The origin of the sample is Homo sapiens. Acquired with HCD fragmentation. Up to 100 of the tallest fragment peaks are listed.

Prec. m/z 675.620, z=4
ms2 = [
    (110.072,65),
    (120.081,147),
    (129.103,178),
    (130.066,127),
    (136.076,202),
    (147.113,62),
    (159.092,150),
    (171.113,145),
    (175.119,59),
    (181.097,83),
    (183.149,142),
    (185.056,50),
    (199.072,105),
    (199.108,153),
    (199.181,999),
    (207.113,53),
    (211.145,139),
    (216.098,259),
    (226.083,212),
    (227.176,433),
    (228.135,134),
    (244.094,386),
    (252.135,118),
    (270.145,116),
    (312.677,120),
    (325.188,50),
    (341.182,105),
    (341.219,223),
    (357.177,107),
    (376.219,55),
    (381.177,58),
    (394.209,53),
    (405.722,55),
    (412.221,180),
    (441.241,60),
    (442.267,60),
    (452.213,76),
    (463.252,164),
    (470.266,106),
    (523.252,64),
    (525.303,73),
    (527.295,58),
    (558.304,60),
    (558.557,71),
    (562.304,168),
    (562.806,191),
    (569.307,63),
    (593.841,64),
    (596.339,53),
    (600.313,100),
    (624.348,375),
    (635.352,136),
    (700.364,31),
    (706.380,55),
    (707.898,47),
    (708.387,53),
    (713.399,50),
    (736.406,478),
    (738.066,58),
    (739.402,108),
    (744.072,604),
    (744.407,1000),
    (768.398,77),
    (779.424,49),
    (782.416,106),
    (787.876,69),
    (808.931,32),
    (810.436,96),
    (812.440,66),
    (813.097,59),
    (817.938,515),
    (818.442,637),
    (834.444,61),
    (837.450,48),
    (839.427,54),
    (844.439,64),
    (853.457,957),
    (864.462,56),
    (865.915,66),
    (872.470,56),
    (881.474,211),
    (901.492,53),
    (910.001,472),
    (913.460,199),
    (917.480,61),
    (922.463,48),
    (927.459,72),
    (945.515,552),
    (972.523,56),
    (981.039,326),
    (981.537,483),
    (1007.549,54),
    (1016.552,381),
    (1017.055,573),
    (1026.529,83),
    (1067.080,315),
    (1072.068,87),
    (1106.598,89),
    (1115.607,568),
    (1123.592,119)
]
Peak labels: y10++ 593.841; y12++ 707.898; y13++ 736.406; y14++ 817.938; y15++ 853.457; y15+++ 569.307; y16++ 910.001; y17++ 945.515; y18++ 981.039; y19++ 1016.552; y20++ 1067.080; y21++ 1115.607; y21+++ 744.072; b2+ 227.176; b3+ 341.219; b4+ 470.266; b7+ 739.402; b8+ 810.436; b9+ 881.474; y14-H2O++ 808.931; y16-NH3++ 901.492; y18-NH3++ 972.523; y19-H2O++ 1007.549; y21-H2O++ 1106.598; b16-H2O++ 812.440; a2+ 199.181; a4+ 442.267; int GL 171.113; int PT-H2O 181.097; int PT 199.108; int NE-CO 216.098; int NE-H2O 226.083; int IN 228.135; int NE 244.094; int PTA-H2O 252.135; int PTA 270.145; int PTAA 341.182; int INE 357.177; int PTAAA 412.221; int PTAAAI 525.303; imm Y 136.076; y21+++ iso1 744.407; y14++ iso1 818.442; y18++ iso1 981.537; y19++ iso1 1017.055
Match: IINEPTAAAIAYGLDKREGEKN[+0.9840]ILV, probability 99%
Elemental formula: C120H199N31O39
Calculated mass: 2698.4541 Da
Explained intensity: 72%
Bond coverage: 13 of 24
Protein's organism: Homo sapiens
Measured neutral mass: 2698.451 Da
Order not shown by the fragments: L14-D15, K16-V25